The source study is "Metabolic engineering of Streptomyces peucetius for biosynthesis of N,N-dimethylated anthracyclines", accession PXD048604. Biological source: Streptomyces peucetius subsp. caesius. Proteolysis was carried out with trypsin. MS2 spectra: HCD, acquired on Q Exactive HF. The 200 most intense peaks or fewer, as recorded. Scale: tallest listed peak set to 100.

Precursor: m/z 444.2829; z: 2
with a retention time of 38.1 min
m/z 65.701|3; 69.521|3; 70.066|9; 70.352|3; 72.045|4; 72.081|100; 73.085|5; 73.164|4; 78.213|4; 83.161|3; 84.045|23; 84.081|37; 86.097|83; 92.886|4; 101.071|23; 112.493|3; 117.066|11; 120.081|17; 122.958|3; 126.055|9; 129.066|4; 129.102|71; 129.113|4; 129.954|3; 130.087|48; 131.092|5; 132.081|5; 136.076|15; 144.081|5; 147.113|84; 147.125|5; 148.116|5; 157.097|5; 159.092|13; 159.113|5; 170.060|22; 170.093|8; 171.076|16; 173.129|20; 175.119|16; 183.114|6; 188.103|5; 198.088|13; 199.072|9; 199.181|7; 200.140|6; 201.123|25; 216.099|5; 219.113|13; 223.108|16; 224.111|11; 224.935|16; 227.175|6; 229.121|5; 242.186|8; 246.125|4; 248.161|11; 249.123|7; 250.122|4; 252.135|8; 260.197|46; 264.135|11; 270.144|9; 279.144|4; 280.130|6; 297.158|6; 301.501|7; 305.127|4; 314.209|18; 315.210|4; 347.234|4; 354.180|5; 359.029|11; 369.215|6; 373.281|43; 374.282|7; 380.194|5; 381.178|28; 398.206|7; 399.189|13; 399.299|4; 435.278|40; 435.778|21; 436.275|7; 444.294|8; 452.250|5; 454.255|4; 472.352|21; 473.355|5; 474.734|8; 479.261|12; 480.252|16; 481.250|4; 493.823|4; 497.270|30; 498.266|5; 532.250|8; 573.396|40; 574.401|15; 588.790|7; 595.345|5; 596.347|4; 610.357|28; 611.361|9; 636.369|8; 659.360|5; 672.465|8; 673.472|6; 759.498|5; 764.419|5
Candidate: QSVTVLLK [99%]
Elemental formula: C40H74N10O12
Monoisotopic mass: 886.5488 Da
Mass error: +2.8 ppm
Share of listed intensity explained: 65%
Backbone bonds with an ion: 7 of 7
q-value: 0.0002
Protein: DNA-directed RNA polymerase subunit beta (rpoB, A0ABY6IC83)
Position in protein: 220-227
Fragment ions: 72.081 imm V, 73.085 imm V+i, 84.045 imm Q-NH3, 84.081 imm K-NH3, 86.097 imm L/I, 101.071 a1, 129.102 y1-H2O, 130.087 y1-NH3, 131.092 y1-NH3+i, 147.113 y1, 148.116 y1+i, 173.129 internal VT-CO, 183.114 internal VT-H2O, 188.103 a2, 198.088 b2-H2O, 199.072 b2-NH3, 199.181 internal LL-CO, 201.123 internal VT, 216.099 b2, 227.175 internal LL, 242.186 y2-H2O, 260.197 y2, 297.158 b3-H2O, 314.209 internal TVL, 315.210 internal TVL+i, 373.281 y3, 374.282 y3+i, 398.206 b4-H2O, 399.189 b4-NH3, 435.278 precursor-H2O^2, 435.778 precursor-H2O^2+i, 436.275 precursor-H2O^2+2i, 472.352 y4, 473.355 y4+i, 497.270 b5-H2O, 573.396 y5, 574.401 y5+i, 610.357 b6-H2O, 611.361 b6-H2O+i, 672.465 y6, 673.472 y6+i, 759.498 y7